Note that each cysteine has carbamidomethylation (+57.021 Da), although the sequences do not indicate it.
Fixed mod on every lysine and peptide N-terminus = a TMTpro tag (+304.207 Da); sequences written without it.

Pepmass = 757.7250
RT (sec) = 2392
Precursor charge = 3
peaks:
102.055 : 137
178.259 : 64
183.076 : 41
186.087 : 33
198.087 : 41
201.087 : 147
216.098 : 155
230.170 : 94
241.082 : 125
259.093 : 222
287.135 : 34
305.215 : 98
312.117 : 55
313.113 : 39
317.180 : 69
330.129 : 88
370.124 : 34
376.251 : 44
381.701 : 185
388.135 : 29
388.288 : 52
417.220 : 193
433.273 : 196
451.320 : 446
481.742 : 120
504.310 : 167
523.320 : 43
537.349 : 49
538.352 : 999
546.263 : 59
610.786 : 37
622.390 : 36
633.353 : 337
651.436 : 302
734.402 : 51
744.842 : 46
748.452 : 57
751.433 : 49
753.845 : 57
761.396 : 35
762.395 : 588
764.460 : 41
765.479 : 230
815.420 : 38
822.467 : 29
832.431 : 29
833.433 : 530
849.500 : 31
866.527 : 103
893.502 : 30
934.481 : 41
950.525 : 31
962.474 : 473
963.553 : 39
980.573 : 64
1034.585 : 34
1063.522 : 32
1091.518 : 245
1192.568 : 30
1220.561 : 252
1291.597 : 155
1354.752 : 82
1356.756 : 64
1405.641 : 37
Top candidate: QAEEAEEQ[Deamidated]ANTNLSK (confidence 99%)
Modified residues: deamidation on Q8; Formula: C82[13C]14H157N21[15N]4O37; Theoretical neutral mass: 2270.1523 Da; Precursor mass error: +0.4 ppm; Share of listed intensity explained: 80%; Backbone bonds with an ion: 14 of 14; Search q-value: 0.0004
Peak labels:
451.320,y1
538.352,y2
651.436,y3
765.479,y4
866.527,y5
980.573,y6
433.273,b1
504.310,b2
633.353,b3
762.395,b4
833.433,b5
962.474,b6
1091.518,b7
1220.561,b8
1291.597,b9
1405.641,b10
748.452,y4-NH3
849.500,y5-NH3
1034.585,y7-NH3
815.420,b5-H2O
734.402,a4
934.481,a6
1063.522,a7
1192.568,a8
183.076,int(AE-H2O)
186.087,int(AN)
198.087,int(NT-H2O)
201.087,int(AE)
216.098,int(NT)
241.082,int(EE-H2O)
259.093,int(EE)
287.135,int(ANT)
312.117,int(AEE-H2O)
330.129,int(AEE)
370.124,int(EEQ[Deamidated]-H2O)
388.135,int(EEQ[Deamidated])
102.055,imm. E
305.215,tag ion

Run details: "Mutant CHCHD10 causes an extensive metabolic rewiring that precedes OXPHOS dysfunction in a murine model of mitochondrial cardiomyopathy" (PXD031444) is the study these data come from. Sampled organism(s): Mus musculus. Sample details: material: heart. The enzyme used for digestion was trypsin. The measurements used Orbitrap Fusion Lumos as the mass spectrometer and HCD for fragmentation.